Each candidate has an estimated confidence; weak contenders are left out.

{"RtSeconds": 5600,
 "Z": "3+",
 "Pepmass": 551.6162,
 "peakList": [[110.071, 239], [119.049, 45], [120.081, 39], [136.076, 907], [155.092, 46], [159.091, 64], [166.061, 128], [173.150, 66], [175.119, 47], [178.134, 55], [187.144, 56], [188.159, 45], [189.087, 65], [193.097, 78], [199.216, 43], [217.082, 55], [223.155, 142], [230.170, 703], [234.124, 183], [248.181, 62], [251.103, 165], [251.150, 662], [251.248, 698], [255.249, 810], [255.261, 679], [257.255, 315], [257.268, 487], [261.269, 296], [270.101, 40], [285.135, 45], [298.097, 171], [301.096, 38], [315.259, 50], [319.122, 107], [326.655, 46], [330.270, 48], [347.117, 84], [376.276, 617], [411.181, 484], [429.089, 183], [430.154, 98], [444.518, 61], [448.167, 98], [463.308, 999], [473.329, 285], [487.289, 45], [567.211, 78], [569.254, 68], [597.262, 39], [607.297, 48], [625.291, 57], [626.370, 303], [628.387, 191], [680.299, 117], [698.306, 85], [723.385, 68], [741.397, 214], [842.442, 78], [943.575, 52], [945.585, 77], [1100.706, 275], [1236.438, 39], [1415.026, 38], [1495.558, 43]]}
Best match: LHC(cam)WTLTDYSK(tmt)
Estimated probability: 99%
Mods: carbamidomethylation on C3 and a TMT 6/10/11-plex tag on K11
Elemental formula: C72[13C]4H114N17[15N]O21S
Calculated mass: 1651.8231 Da
Explained intensity: 47%
Observed mass: 1651.827 Da
Peak annotations:
- 110.071: immonium H
- 136.076: immonium Y
- 159.091: immonium W
- 223.155: a2
- 230.170: cleaved tag
- 251.150: b2
- 376.276: y1
- 411.181: b3
- 430.154: int. C(cam)WT-H2O
- 448.167: int. C(cam)WT
- 463.308: y2
- 597.262: b4
- 626.370: y3
- 680.299: b5-H2O
- 698.306: b5
- 723.385: y4-H2O
- 741.397: y4
- 842.442: y5

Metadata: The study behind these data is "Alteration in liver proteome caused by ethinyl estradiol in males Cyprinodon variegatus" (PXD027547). The sample under study is from Cyprinodon variegatus. Recorded for this sample: run type: fraction series; material: liver; sex: male; TMT mix: 5 ethinyl estradiol 100 ng/L pools and 5 solvent control (DMSO) pools; time: 7 days exposure. Digestion of the proteins employed trypsin. Tandem mass spectra were obtained on LTQ Orbitrap Elite.